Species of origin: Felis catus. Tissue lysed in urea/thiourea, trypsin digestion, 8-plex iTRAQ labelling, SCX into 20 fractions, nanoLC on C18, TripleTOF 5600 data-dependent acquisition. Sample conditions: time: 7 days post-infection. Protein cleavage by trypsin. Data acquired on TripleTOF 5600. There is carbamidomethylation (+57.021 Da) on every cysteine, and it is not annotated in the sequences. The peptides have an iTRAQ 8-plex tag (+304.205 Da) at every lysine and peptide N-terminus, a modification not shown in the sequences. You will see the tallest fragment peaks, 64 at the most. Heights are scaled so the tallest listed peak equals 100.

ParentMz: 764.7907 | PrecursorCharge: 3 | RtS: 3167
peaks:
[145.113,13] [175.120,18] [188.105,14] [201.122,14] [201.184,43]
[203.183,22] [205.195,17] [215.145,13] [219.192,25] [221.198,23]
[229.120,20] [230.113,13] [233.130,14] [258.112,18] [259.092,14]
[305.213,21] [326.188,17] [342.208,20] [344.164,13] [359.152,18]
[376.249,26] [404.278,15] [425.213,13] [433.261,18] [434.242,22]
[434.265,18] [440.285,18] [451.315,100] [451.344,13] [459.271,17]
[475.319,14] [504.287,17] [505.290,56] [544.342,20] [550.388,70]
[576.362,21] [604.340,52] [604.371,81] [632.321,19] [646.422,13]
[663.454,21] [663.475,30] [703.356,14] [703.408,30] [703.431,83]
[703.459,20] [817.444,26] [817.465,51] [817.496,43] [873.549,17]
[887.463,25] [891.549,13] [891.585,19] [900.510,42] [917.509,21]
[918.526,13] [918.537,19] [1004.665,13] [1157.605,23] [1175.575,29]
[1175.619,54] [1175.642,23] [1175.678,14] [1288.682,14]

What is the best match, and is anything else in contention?
- EAVVNTQELLDLLVK, 0.99

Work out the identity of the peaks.
201.122 is LD-CO internal | 229.120 is LD internal | 230.113 is TQ internal | 305.213 is whole tag | 451.315 is y1 | 505.290 is b2 | 550.388 is y2 | 576.362 is a3 | 604.371 is b3 | 663.475 is y3 | 703.431 is b4 | 817.465 is b5 | 891.585 is y5 | 900.510 is b6-H2O | 918.526 is b6 | 1004.665 is y6 | 1157.605 is b8-H2O | 1175.619 is b8 | 1288.682 is b9

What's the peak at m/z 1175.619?
For m/z 1175.619, the assignment is b8: the first 8 residues (EAVVNTQE), charge 1+.

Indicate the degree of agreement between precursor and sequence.
The calculated value is m/z 764.7927, and the resulting error is -2.6 ppm.

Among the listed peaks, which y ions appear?
y1, y2, y3, y5 and y6.